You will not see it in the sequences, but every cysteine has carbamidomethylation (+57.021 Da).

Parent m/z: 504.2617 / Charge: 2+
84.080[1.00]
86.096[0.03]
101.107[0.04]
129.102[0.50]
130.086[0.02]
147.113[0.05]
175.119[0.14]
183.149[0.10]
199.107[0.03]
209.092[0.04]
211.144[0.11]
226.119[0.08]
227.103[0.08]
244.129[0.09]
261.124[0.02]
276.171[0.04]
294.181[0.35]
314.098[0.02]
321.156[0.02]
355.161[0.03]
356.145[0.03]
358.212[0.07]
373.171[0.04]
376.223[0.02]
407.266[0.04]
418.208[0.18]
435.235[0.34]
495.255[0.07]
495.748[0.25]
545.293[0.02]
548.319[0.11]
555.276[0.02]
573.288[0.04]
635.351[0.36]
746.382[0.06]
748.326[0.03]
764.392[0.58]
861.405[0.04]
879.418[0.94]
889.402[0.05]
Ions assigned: [(175.12, "y1 +R"), (435.24, "y3 +PY"), (548.32, "y4 +L"), (635.35, "y5 +S"), (764.39, "y6 +E"), (879.42, "y7 +D"), (244.13, "b2 +KD"), (373.17, "b3 +E"), (573.29, "b5 +SL"), (321.16, "y2-NH3"), (418.21, "y3-NH3"), (746.38, "y6-H2O"), (861.41, "y7-H2O"), (226.12, "b2-H2O"), (227.10, "b2-NH3"), (355.16, "b3-H2O"), (356.15, "b3-NH3"), (555.28, "b5-H2O"), (101.11, "a1"), (545.29, "a5"), (495.26, "prec-H2O^2"), (495.75, "prec-NH3^2"), (183.15, "int(LP-CO)"), (211.14, "int(LP)"), (261.12, "int(PY)"), (84.08, "imm(K-NH3)"), (86.10, "imm(L/I)")]
Call: KDESLPYR (confident, 99%)
Modified residues: none; Chemical formula: C44H70N12O15; Mass error: +0.5 ppm; Matched intensity: 79%; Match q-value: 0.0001; From protein: Protein PLASTID TRANSCRIPTIONALLY ACTIVE 7 (KIW84_052356, A0A9D5AF15); Position in protein: 57-64; Taxon: Pisum sativum

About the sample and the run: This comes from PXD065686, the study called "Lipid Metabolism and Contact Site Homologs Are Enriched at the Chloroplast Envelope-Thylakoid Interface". The specimen is from Lathyrus oleraceus. The sample was digested using trypsin. The measurements were made on Orbitrap Eclipse.